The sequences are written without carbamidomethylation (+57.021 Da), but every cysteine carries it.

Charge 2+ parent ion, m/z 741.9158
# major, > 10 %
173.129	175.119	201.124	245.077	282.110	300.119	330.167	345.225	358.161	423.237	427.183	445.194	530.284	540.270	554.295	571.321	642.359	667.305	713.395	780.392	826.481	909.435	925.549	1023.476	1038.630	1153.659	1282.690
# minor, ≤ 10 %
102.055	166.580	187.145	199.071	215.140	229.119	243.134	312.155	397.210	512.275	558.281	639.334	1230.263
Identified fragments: {"102.055": "imm E", "173.129": "a2", "175.119": "y1", "201.124": "b2", "215.140": "int LE-CO", "229.119": "int DI", "243.134": "int LE", "245.077": "int ED", "312.155": "b3-H2O", "330.167": "b3", "345.225": "y3", "358.161": "int LED", "397.210": "int PEGL", "427.183": "b4-H2O", "445.194": "b4", "530.284": "a5", "540.270": "b5-H2O", "554.295": "y5-NH3", "558.281": "b5", "571.321": "y5", "639.334": "b6-H2O", "642.359": "y6", "713.395": "y7", "826.481": "y8", "925.549": "y9", "1038.630": "y10", "1153.659": "y11"}
ID: SLEDIVIAAPEGLR
Conf.: 99%
Modifications: none; Molecular formula: C65H111N17O22; Error: +5.5 ppm; Intensity explained: 81%; Backbone bonds with an ion: 10 of 13; Protein match: 2-Hydroxyacid oxidase 2 (HAO2, Q9NYQ3); Measured neutral mass: 1481.817 Da; Order not fixed by the main ion series: S1-L2, P10-E11, G12-L13

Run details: Sampled organism(s): Homo sapiens. Conditions of this sample: clinical group: histologically normal; time: adult; material: kidney; extract: basic reversed-phase peptide fractionation; method: basic reversed-phase fractionation, LTQ Orbitrap Velos; fraction: 23. The spectra were recorded with HCD fragmentation.